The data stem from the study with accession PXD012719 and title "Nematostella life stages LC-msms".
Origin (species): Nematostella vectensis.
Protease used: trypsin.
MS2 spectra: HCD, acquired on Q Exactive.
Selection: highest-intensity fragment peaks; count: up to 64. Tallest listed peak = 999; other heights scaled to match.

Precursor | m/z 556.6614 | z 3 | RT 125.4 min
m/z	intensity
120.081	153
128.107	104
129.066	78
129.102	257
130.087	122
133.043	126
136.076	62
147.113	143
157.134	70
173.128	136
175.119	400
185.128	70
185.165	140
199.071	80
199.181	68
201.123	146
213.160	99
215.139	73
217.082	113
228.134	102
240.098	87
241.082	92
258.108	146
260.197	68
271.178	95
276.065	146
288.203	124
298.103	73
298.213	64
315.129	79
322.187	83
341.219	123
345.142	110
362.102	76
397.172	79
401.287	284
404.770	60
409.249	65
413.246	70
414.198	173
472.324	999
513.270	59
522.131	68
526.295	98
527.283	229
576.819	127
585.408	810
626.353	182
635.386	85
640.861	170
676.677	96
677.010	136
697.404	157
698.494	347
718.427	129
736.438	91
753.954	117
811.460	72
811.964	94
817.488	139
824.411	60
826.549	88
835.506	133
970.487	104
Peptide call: IVQE(cam)VSEQLIALLR
Est. probability: 80%
Next best: (cam)-IVQEVSEQLIALLR (10%)
Positional isomers that this scan does not fully resolve.
Protein's organism: Nematostella vectensis
Assignments under the best match: y(4) (472.32) | y(5) (585.41) | y(1) (175.12) | y(6) (698.49) | y(3) (401.29) | b(4) (527.28) | b(5) (626.35) | VQE(cam) internal (414.20) | EQ internal (258.11) | a(2) (185.17) | y(2) (288.20) | b(3) (341.22) | SE internal (217.08) | SEQ internal (345.14) | b(8) (970.49) | VQ internal (228.13) | b(2) (213.16) | y(2)-17 (271.18) | y(7) (826.55) | EQ-18 internal (240.10) | SE-18 internal (199.07) | QE(cam) internal (315.13) | IA-28 internal (157.13) | IA internal (185.13) | LIA internal (298.21) | b(7)-18 (824.41) | VQE(cam)V internal (513.27)